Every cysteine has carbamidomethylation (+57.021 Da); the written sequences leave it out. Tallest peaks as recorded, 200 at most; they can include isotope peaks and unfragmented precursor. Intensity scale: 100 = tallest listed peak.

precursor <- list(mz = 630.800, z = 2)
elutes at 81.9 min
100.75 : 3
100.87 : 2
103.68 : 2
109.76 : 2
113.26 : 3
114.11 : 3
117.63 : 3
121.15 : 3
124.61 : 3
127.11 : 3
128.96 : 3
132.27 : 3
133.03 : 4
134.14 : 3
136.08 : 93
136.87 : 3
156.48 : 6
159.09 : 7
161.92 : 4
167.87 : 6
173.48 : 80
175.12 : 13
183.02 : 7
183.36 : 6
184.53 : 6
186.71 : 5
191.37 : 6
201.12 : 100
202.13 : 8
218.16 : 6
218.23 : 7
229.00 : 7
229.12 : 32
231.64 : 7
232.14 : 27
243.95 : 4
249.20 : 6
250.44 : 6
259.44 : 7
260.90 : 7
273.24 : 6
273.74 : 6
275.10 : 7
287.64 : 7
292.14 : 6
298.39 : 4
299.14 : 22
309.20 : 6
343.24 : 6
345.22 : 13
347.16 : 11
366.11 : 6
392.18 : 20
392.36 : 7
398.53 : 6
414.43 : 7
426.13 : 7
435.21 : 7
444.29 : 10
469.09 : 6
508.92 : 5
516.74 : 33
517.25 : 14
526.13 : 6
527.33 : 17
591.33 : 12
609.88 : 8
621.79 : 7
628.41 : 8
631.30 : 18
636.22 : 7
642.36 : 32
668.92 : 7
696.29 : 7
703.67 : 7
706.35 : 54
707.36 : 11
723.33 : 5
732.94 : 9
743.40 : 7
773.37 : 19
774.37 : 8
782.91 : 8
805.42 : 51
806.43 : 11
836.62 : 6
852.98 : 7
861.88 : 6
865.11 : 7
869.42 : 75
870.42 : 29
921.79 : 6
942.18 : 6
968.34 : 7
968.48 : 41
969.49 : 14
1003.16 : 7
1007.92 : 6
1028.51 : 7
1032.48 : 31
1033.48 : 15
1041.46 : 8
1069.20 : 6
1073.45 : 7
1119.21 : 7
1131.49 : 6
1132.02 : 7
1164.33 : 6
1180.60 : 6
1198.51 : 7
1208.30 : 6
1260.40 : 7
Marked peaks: y1+ +R 175.12, y2+ +G 232.14, y3+ +L 345.22, y4+ +V 444.29, y5+ +M[Oxidation] 591.33, y6+ +D 706.35, y7+ +Y 869.42, y7++ 435.21, y8+ +Y 1032.48, y8++ 516.74, b2+ +DL 229.12, b3+ +Y 392.18, y5-CH4SO+ 527.33, y6-CH4SO+ 642.36, y7-CH4SO+ 805.42, y8-CH4SO+ 968.48, a2+ 201.12, p-H2O++ 621.79, int(YDM[Oxidation]) 426.13, Imm-Y 136.08, a2+ iso1 202.13, y8++ iso1 517.25, y6+ iso1 707.36, y7-CH4SO+ iso1 806.43, y7+ iso1 870.42, y8-CH4SO+ iso1 969.49, y8+ iso1 1033.48
Interpretation: DLYYDM[Oxidation]VLGR
Match confidence: 99%
Not ruled out: none found
Modifications: oxidation on M6; Backbone bonds with an ion: 8 of 9; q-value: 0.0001; Organism: Chlamydomonas reinhardtii; Neutral mass: 1259.585 Da; Order taken from the database: D1-L2

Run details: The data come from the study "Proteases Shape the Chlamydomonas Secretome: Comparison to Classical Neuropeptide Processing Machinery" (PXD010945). The sample was sourced from Chlamydomonas reinhardtii. The sample: material: soluble secretome of mating gametes; extract: SDS-PAGE gel slice, tryptic digest. The digest was prepared with trypsin. Setup: Orbitrap Fusion, HCD.